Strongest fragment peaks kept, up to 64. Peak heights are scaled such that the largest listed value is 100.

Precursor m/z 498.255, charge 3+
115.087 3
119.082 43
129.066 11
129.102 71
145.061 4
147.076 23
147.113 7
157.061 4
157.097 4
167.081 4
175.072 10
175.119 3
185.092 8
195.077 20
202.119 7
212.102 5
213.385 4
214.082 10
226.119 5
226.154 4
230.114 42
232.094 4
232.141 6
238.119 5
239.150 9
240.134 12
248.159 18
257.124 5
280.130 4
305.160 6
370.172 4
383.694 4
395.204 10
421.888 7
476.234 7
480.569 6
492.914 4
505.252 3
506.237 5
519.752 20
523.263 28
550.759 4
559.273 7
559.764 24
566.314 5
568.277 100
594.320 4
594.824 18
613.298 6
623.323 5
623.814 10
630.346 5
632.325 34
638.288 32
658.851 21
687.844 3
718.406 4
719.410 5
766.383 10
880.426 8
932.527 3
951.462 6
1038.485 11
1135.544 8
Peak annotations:
157.097 int PS-CO
167.081 int PS-H2O
175.119 y1
185.092 int PS
202.119 a2
212.102 b2-H2O
226.154 int KP
230.114 b2
232.141 y2
370.172 int PSAN
383.694 y6^2
395.204 y3
421.888 y11^3
476.234 y8^2
505.252 y4-H2O
506.237 y4-NH3
519.752 y9^2
523.263 y4
559.273 y10-H2O^2
559.764 y10-NH3^2
568.277 y10^2
623.323 y11-H2O^2
623.814 y11-NH3^2
632.325 y11^2
638.288 y5
687.844 y12-NH3^2
766.383 y6
880.426 y7
951.462 y8
1038.485 y9
1135.544 y10
Plausible peptides:
* TQKPSANKDQYGR - 99%
Formula: C62H101N21O22
Intensity explained: 54%
Bonds covered: 11 of 12
Specificity: one end was not made by the enzyme

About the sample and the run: This sample is of Maribacter sp. MAR_2009_72 origin. Experimental condition: strain: MAR_2009_72 (DSM 29384); material: cells; medium: HaHa_100V with 0.3 g/L casamino acids; treatment: galactose; dose: 2 g/L; time: harvest at OD600 0.25. The peptides come from proteins digested with trypsin. Data were collected with HCD fragmentation on Q Exactive HF.